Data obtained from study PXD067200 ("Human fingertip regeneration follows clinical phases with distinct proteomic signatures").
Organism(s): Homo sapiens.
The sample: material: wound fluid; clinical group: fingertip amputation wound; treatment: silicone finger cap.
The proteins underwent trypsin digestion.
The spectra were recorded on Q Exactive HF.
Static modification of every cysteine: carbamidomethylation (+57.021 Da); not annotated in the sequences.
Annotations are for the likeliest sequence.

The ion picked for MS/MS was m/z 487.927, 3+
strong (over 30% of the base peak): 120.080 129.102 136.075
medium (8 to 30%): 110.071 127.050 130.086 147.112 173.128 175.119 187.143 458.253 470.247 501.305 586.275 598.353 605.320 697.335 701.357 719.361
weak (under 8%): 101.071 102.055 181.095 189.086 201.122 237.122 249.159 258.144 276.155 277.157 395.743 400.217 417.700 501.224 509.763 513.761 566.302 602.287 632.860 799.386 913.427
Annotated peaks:
102.06,E immonium
129.10,y1-H2O
130.09,y1-NH3
136.08,Y immonium
147.11,y1
400.22,b4
501.31,y4
598.35,y5
602.29,b5
701.36,b6
Interpretation: GDKVW[+15.9949]VYPPEKK [85%]
Chemical formula: C69H104N16O19; Monoisotopic mass: 1460.7664 Da; Bonds covered: 6 of 11; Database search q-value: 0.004; Source protein: Hemopexin (HPX, P02790); Protein's organism: Homo sapiens; Measured neutral mass: 1460.759 Da